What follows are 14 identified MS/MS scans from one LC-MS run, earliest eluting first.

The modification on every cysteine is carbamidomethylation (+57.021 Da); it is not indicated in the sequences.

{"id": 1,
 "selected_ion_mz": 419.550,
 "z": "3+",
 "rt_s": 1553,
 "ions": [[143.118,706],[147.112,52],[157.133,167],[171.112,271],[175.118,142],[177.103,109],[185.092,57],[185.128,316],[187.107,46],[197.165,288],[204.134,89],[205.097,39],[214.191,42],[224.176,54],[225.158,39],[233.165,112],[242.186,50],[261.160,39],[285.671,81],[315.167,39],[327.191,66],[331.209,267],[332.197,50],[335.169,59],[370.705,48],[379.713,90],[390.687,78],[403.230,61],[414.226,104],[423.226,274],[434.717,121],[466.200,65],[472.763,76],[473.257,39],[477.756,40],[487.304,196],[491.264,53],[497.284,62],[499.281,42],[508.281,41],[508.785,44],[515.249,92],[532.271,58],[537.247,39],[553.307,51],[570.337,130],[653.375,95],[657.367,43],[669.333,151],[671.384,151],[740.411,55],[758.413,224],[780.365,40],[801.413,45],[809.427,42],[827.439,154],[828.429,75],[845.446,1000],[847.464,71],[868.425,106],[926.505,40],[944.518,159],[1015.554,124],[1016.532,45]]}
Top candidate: AGFIAQHEAQGK - 0.90
PTMs: none
Theoretical neutral mass: 1255.6309 Da
Protein: Peptidase M20 dimerisation domain-containing protein (Rmet_4890, Q1LDM4)
Residues: 336-347
Marked peaks: y1 = 147.11 | y2-NH3 = 187.11 | y2 = 204.13 | y3-NH3 = 315.17 | y6^2+ = 335.17 | y7-NH3^2+ = 390.69 | y4 = 403.23 | y8^2+ = 434.72 | y9^2+ = 491.26 | y5-NH3 = 515.25 | y5 = 532.27 | y6 = 669.33 | y7-NH3 = 780.37 | y8 = 868.43

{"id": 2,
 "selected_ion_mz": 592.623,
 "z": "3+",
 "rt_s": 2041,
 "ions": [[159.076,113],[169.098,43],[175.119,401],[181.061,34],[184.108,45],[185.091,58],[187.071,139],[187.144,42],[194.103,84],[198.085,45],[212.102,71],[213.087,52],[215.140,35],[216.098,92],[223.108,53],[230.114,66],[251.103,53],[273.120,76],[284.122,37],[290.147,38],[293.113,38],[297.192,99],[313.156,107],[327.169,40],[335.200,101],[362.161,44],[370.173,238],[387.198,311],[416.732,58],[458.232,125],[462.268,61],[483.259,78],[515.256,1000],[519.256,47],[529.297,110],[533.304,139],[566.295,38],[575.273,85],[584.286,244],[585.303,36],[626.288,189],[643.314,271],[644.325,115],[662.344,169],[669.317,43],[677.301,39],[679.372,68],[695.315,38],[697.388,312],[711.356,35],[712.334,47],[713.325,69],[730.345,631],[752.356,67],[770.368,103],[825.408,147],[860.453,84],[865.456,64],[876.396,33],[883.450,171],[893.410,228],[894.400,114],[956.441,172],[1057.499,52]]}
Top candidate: ADPAKGETLYSQGAPDR - 0.99
PTMs: none
Theoretical neutral mass: 1774.8486 Da
Protein: Cytochrome c4 (Rmet_3284, Q1LI70)
Residues: 34-50
Marked peaks: a2 = 159.08 | PA internal = 169.10 | y1 = 175.12 | DP-CO internal = 185.09 | b2 = 187.07 | TL-CO internal = 187.14 | y3^2+ = 194.10 | SQ-H2O internal = 198.09 | DP internal = 213.09 | TL internal = 215.14 | SQ internal = 216.10 | YS-CO internal = 223.11 | YS internal = 251.10 | y2-NH3 = 273.12 | b3 = 284.12 | y2 = 290.15 | PAK internal = 297.19 | y6-H2O^2+ = 313.16 | y3-NH3 = 370.17 | y3 = 387.20 | y4 = 458.23 | b5 = 483.26 | y5 = 515.26 | y6-NH3 = 626.29 | y6 = 643.31 | b7 = 669.32 | y13^2+ = 711.36 | y7-H2O = 712.33 | y7-NH3 = 713.33 | y7 = 730.35 | b8-H2O = 752.36 | b8 = 770.37 | b9 = 883.45 | y8 = 893.41
Probably co-isolated: QTMYEASVTR/2 at m/z 593.28, with b2 = 230.11 | y4 = 462.27 | y5 = 533.30 | y6 = 662.34 | y7 = 825.41 | y9 = 1057.50

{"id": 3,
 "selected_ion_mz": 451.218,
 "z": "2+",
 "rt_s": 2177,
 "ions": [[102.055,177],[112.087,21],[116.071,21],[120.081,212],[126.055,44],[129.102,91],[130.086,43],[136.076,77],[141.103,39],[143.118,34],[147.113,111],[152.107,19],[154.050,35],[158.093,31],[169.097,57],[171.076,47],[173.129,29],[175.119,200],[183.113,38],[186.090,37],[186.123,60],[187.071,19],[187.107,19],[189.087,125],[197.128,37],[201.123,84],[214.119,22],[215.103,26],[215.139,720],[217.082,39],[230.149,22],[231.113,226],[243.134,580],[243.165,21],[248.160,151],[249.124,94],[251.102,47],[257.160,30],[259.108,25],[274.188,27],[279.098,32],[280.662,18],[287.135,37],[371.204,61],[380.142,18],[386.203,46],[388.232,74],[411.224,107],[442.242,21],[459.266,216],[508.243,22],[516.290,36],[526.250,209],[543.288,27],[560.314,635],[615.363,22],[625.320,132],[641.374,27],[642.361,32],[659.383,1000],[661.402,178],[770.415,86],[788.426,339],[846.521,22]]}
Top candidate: EFVDYTK - 0.99
PTMs: none
Theoretical neutral mass: 900.4229 Da
Protein: Extra-cytoplasmic solute receptor (Bug) (bug, Q1LEX3)
Residues: 147-153
Marked peaks: a1 = 102.06 | imm(F) = 120.08 | y1-H2O = 129.10 | y1-NH3 = 130.09 | imm(Y) = 136.08 | y1 = 147.11 | y2-H2O = 230.15 | y2 = 248.16 | a2 = 249.12 | b2-H2O = 259.11 | y3 = 411.22 | y4-H2O = 508.24 | y4 = 526.25 | y5 = 625.32

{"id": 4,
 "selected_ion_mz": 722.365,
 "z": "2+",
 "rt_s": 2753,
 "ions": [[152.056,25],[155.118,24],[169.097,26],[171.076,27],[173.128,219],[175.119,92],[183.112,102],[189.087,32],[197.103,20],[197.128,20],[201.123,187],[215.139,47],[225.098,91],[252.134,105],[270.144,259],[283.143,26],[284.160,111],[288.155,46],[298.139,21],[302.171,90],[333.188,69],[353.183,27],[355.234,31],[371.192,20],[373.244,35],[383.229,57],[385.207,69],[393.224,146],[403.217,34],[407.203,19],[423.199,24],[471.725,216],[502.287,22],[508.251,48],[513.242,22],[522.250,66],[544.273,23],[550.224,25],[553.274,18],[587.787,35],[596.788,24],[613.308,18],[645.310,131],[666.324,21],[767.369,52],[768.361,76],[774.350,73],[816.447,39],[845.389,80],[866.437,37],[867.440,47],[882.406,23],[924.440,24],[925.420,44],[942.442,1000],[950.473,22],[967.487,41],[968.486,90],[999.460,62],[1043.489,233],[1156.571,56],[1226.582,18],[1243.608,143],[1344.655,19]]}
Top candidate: VTSLTPAEHDAFR - 0.99
PTMs: none
Theoretical neutral mass: 1442.7154 Da
Protein: TRAP dicarboxylate transporter, DctP subunit (Rmet_1150, Q1LP90)
Residues: 301-313
Marked peaks: PA internal = 169.10 | TS-H2O internal = 171.08 | a2 = 173.13 | y1 = 175.12 | b2-H2O = 183.11 | TS internal = 189.09 | LT-H2O internal = 197.13 | b2 = 201.12 | LT internal = 215.14 | b3-H2O = 270.14 | TSL-H2O internal = 284.16 | b3 = 288.16 | PAE internal = 298.14 | TSL internal = 302.17 | b4-H2O = 383.23 | y3 = 393.22 | TSLT internal = 403.22 | y7^2+ = 423.20 | y8^2+ = 471.73 | b5 = 502.29 | y4 = 508.25 | y9-H2O^2+ = 513.24 | y9^2+ = 522.25 | PAEHD internal = 550.22 | y5 = 645.31 | y6 = 774.35 | y7 = 845.39 | y8-H2O = 924.44 | y8-NH3 = 925.42 | y8 = 942.44 | y9 = 1043.49 | y10 = 1156.57 | y11-NH3 = 1226.58 | y11 = 1243.61 | y12 = 1344.66

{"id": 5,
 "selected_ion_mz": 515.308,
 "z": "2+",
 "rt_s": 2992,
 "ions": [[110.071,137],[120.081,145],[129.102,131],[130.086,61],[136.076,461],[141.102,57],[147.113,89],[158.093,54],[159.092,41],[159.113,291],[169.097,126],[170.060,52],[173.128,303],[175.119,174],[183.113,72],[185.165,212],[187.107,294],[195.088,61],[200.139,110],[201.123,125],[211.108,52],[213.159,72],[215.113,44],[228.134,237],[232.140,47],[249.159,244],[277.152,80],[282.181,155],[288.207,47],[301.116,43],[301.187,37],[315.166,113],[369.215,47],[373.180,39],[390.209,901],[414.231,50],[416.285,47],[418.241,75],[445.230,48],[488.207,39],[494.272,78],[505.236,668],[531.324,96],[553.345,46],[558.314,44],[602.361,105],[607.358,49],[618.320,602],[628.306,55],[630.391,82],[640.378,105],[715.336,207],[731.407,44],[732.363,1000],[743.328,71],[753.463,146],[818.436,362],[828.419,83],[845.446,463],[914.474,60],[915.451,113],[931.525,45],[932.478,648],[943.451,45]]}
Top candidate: YLLSHGVLK - 0.90
PTMs: none
Theoretical neutral mass: 1028.6019 Da
Protein: Aconitate hydratase (acnA2, Q1LKF7)
Residues: 694-702
Marked peaks: imm(H) = 110.07 | y1-H2O = 129.10 | y1-NH3 = 130.09 | imm(Y) = 136.08 | y1 = 147.11 | a2 = 249.16 | b2 = 277.15 | y4 = 416.29 | y5 = 553.35 | y6 = 640.38 | y7 = 753.46
Probably co-isolated: VSLNLDGTGR/2 at m/z 516.28, with y1 = 175.12 | b2 = 187.11 | y2 = 232.14 | y4 = 390.21 | y5 = 505.24 | y6 = 618.32 | y7 = 732.36 | y8 = 845.45 | y9 = 932.48

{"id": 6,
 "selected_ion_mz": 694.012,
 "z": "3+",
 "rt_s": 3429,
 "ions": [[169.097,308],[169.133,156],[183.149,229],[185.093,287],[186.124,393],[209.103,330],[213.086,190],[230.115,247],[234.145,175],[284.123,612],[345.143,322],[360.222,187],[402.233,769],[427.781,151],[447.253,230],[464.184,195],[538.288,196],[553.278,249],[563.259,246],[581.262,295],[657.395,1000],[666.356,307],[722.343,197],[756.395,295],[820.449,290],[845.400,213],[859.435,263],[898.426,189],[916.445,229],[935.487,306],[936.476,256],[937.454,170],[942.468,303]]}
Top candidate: AKGDGSESIATQDYPLSAAAK - 0.90
PTMs: none
Theoretical neutral mass: 2079.0120 Da
Protein: Valine--tRNA ligase (valS, Q1LK19)
Residues: 775-795
Marked peaks: SAA internal = 230.12 | TQD internal = 345.14 | y4 = 360.22 | y5 = 447.25 | y7 = 657.40 | y13-NH3^2+ = 666.36 | y8 = 820.45 | b9 = 845.40 | b10-H2O = 898.43 | b10 = 916.45 | y9 = 935.49

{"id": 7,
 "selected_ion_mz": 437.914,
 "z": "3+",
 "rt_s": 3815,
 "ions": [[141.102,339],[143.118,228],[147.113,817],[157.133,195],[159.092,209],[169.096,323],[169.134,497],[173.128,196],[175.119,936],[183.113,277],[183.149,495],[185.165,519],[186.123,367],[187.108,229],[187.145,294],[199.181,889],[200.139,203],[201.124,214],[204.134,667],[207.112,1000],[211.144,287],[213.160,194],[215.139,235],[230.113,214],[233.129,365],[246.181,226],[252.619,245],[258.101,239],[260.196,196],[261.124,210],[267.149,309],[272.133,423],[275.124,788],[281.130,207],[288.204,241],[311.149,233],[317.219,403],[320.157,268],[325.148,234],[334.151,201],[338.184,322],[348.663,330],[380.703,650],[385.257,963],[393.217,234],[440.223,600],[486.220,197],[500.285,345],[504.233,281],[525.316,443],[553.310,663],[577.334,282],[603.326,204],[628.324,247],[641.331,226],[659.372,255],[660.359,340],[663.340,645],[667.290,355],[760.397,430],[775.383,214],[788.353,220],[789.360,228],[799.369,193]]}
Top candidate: RDPALIQELEK - 0.90
PTMs: none
Theoretical neutral mass: 1310.7194 Da
Protein: Transcriptional regulator, GntR family (Rmet_3629, Q1LH75)
Residues: 119-129
Marked peaks: y1 = 147.11 | b2 = 272.13 | b4 = 440.22 | a5 = 525.32 | b5 = 553.31 | y5-H2O = 628.32

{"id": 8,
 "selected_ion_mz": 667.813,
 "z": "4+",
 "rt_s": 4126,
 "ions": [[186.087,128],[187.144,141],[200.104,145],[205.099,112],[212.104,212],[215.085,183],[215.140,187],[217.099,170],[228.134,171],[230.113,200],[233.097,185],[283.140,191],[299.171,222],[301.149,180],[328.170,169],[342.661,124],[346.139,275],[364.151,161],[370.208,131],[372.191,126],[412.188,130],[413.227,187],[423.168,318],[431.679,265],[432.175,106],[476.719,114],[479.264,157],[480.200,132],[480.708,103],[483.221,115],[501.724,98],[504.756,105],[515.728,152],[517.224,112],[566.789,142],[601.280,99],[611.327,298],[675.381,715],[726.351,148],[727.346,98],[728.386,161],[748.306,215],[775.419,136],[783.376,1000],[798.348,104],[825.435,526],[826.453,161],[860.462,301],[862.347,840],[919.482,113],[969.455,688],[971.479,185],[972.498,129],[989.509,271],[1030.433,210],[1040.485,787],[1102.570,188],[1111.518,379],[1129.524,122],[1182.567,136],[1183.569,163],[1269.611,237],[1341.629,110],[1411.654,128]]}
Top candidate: TYHGAAM(ox)NPAVQAASAAAWGDEAHVR - 0.99
PTMs: oxidation on M7
Theoretical neutral mass: 2667.2248 Da
Protein: Probable succinyldiaminopimelate aminotransferase protein (dapC, Q1LNG9)
Residues: 281-306
Marked peaks: QA internal = 200.10 | NP internal = 212.10 | VQ internal = 228.13 | AAS internal = 230.11 | NPA internal = 283.14 | AVQ internal = 299.17 | AASA internal = 301.15 | AVQA internal = 370.21 | b8-NH3^2+ = 423.17 | b8^2+ = 431.68 | y8-NH3^2+ = 476.72 | b9^2+ = 480.20 | b10^2+ = 515.73 | b6 = 601.28 | y5 = 611.33 | y6 = 726.35 | b7 = 748.31 | y7 = 783.38 | b8-CH4SO = 798.35 | b8 = 862.35 | y8 = 969.46 | b10 = 1030.43 | y9 = 1040.49 | y10 = 1111.52 | b11 = 1129.52 | y11 = 1182.57 | y11 isotope = 1183.57 | y12 = 1269.61 | y14 = 1411.65
Probably co-isolated: MTLEGQPVANFK/2 at m/z 667.84, with b2 = 233.10 | y4 = 479.26 | y6 = 675.38 | y8 = 860.46 | y9 = 989.51

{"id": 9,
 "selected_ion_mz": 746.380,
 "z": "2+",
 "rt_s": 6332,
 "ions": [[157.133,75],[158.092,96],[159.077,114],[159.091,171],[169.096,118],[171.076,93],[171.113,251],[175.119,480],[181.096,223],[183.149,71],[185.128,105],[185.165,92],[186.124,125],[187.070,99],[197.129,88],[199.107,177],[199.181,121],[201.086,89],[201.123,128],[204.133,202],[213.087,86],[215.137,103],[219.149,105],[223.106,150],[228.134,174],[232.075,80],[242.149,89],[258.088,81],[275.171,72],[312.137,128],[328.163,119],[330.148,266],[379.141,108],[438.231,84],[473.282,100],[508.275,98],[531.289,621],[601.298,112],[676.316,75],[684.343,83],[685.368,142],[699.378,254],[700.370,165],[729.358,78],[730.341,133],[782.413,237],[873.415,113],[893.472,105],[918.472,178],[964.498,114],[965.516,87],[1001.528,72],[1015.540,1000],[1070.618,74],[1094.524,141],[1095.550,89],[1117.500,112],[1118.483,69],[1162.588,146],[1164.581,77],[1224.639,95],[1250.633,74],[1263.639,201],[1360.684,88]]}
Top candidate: MPTFPSAELETLR - 0.99
PTMs: none
Theoretical neutral mass: 1490.7439 Da
Protein: Peptidase M16-like protein, possible Zn-dependent (Rmet_5911, Q1LAQ6)
Residues: 620-632
Marked peaks: y1-NH3 = 158.09 | y1 = 175.12 | b3-H2O = 312.14 | b3 = 330.15 | y9^2+ = 508.28 | y8 = 918.47 | y9 = 1015.54 | y10 = 1162.59 | y11 = 1263.64 | y12 = 1360.68
Probably co-isolated: LGGTCAFIDAEHALDVQYAGK/3 at m/z 746.03, with b2 = 171.11 | y2 = 204.13 | b3 = 228.13 | y3 = 275.17 | y4 = 438.23 | y9 = 964.50

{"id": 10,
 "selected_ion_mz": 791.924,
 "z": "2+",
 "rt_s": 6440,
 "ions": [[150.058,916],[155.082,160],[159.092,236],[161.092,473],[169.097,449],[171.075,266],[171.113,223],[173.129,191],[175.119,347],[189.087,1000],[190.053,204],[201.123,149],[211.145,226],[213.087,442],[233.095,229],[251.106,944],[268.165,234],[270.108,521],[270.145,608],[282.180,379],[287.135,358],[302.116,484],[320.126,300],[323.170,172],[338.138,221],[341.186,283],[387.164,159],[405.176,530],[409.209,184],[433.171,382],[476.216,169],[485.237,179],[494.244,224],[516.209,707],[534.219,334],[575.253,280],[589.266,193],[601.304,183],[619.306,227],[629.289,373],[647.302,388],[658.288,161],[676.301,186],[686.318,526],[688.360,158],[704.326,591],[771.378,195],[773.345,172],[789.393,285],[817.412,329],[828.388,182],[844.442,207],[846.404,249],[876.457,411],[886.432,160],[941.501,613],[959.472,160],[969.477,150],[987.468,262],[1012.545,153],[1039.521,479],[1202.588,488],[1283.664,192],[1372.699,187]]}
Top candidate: LPAVYYGIAFANQR - 0.90
PTMs: none
Theoretical neutral mass: 1581.8304 Da
Protein: Zinc metalloprotease, peptidase family M48 (Rmet_0487, Q1LR53)
Residues: 415-428
Marked peaks: y1 = 175.12 | b2 = 211.15 | b3 = 282.18 | y8 = 876.46 | y9 = 1039.52 | y10 = 1202.59 | y12 = 1372.70

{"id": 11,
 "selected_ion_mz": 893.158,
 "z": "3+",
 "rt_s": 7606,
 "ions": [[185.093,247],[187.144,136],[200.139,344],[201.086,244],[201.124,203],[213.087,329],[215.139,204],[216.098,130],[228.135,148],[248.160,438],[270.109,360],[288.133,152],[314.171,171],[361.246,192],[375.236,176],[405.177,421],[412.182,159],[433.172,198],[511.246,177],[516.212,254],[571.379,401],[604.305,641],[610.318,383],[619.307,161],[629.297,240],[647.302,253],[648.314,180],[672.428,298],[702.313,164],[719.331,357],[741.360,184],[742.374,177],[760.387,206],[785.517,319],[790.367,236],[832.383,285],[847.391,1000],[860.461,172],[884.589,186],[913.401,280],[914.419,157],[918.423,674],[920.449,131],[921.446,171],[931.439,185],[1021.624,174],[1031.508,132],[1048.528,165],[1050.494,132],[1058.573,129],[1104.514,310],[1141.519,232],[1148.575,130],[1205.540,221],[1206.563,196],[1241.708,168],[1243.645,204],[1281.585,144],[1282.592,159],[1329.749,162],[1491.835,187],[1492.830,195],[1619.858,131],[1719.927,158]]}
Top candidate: AKPDGYTLLVQYSGYHVITPLLTK - 0.90
PTMs: none
Theoretical neutral mass: 2676.4527 Da
Protein: Extra-cytoplasmic Solute Receptor (bug, Q1LLH4)
Residues: 86-109
Marked peaks: b2 = 200.14 | y2 = 248.16 | y3 = 361.25 | y5 = 571.38 | y6 = 672.43 | y7 = 785.52 | y8 = 884.59 | y9 = 1021.62 | b10 = 1058.57 | y11 = 1241.71 | y13 = 1491.84 | y13 isotope = 1492.83 | y14 = 1619.86
Probably co-isolated: AELLDLSCGNVHSGTLGNAISQWDVVGGAGEDAQK/4 at m/z 892.93, with b2 = 201.09 | b3 = 314.17 | y6 = 647.30 | y9 = 832.38 | y10 = 931.44

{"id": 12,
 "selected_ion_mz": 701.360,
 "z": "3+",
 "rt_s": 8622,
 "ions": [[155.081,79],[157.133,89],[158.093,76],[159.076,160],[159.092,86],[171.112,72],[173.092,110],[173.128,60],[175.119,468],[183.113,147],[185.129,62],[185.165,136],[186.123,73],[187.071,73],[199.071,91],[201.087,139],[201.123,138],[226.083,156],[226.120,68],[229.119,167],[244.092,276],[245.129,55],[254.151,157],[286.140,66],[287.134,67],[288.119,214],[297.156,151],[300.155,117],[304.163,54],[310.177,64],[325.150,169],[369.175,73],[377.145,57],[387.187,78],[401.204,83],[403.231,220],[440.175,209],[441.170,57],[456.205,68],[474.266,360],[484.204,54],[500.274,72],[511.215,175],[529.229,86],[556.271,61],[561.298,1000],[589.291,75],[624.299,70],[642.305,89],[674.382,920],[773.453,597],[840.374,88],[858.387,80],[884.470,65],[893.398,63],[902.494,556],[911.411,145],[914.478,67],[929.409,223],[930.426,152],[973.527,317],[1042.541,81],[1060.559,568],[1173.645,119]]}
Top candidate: ENVDALDTALSAEVLSAVER - 0.99
PTMs: none
Theoretical neutral mass: 2101.0539 Da
Protein: Protein tas (tas, Q1LP28)
Residues: 323-342
Marked peaks: TA-H2O internal = 155.08 | AL-CO internal = 157.13 | y1-NH3 = 158.09 | SA internal = 159.08 | AV internal = 171.11 | TA internal = 173.09 | LS-CO internal = 173.13 | y1 = 175.12 | LS-H2O internal = 183.11 | AL internal = 185.13 | DA internal = 187.07 | AE internal = 201.09 | LS internal = 201.12 | b2-H2O = 226.08 | LD internal = 229.12 | b2 = 244.09 | VDA internal = 286.14 | y2-NH3 = 287.13 | DTA internal = 288.12 | DAL internal = 300.16 | y2 = 304.16 | b3-H2O = 325.15 | SAEV internal = 387.19 | ALDT internal = 401.20 | y3 = 403.23 | b4-H2O = 440.18 | y4 = 474.27 | b5-H2O = 511.22 | b5 = 529.23 | y5 = 561.30 | b6-H2O = 624.30 | b6 = 642.31 | y6 = 674.38 | y7 = 773.45 | b8-H2O = 840.37 | b8 = 858.39 | y8-H2O = 884.47 | y8 = 902.49 | b9-H2O = 911.41 | b9 = 929.41 | y9 = 973.53 | y10-H2O = 1042.54 | y10 = 1060.56 | y11 = 1173.65

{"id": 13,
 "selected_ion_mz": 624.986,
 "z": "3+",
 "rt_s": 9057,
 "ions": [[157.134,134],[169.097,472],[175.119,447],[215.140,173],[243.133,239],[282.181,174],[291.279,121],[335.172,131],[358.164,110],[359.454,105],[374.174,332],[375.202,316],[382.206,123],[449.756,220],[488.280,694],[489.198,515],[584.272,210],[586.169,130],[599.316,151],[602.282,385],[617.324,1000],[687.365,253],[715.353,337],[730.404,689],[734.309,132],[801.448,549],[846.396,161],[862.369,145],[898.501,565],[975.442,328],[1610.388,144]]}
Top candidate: LPFEDLMEPAIEIAER - 0.99
PTMs: none
Theoretical neutral mass: 1871.9339 Da
Protein: Glutathione hydrolase proenzyme (ggt, Q1LQ68)
Residues: 138-153
Marked peaks: PA internal = 169.10 | y1 = 175.12 | IE-CO internal = 215.14 | IE internal = 243.13 | PAI internal = 282.18 | PFE internal = 374.17 | y3 = 375.20 | y8^2+ = 449.76 | y4 = 488.28 | PFED internal = 489.20 | b5-H2O = 584.27 | y5-H2O = 599.32 | b5 = 602.28 | y5 = 617.32 | b6 = 715.35 | y6 = 730.40 | y7 = 801.45 | b7 = 846.40 | y8 = 898.50 | b8 = 975.44

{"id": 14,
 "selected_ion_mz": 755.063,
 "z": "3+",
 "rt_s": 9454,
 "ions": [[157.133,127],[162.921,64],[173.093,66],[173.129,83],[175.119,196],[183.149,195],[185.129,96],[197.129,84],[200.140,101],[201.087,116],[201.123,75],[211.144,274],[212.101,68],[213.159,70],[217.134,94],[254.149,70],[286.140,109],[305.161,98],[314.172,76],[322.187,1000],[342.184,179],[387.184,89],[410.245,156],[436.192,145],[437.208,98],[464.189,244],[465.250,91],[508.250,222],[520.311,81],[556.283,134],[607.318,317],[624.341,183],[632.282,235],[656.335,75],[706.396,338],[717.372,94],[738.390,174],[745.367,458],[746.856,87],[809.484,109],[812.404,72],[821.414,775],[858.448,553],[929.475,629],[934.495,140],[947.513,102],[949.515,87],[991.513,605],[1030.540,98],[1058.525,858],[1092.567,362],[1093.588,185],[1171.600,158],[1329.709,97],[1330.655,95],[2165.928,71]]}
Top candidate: (pyro)-QSQHPALLAELTGIDVVADFR - 0.99
PTMs: cyclisation to pyroglutamate on the N-terminus
Theoretical neutral mass: 2262.1644 Da
Protein: Anhydro-N-acetylmuramic acid kinase (anmK, Q1LRC5)
Residues: 121-141
Marked peaks: AL-CO internal = 157.13 | AE-CO internal = 173.09 | y1 = 175.12 | AL internal = 185.13 | AE internal = 201.09 | GID internal = 286.14 | y2-NH3 = 305.16 | LAE internal = 314.17 | y2 = 322.19 | TGID internal = 387.18 | a4 = 436.19 | y3 = 437.21 | b4 = 464.19 | b9^2+ = 465.25 | y4 = 508.25 | y5 = 607.32 | b6 = 632.28 | b13-H2O^2+ = 656.34 | y6 = 706.40 | a7 = 717.37 | b7 = 745.37 | y7 = 821.41 | b8 = 858.45 | b9 = 929.48 | y8 = 934.50 | y9 = 991.51 | b10 = 1058.53 | y10 = 1092.57 | b11 = 1171.60

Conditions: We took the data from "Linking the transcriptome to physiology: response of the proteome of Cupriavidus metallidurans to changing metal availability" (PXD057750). Species of origin: Cupriavidus metallidurans CH34. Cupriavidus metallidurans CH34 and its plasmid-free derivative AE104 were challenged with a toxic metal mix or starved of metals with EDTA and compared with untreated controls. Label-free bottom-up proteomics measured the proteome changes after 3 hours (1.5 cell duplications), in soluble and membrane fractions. Experimental condition: medium: Tris-buffered mineral salt medium with sodium gluconate. Peptides were produced with trypsin as the protease. The measurements used Orbitrap Exploris 480 as the mass spectrometer and HCD for fragmentation.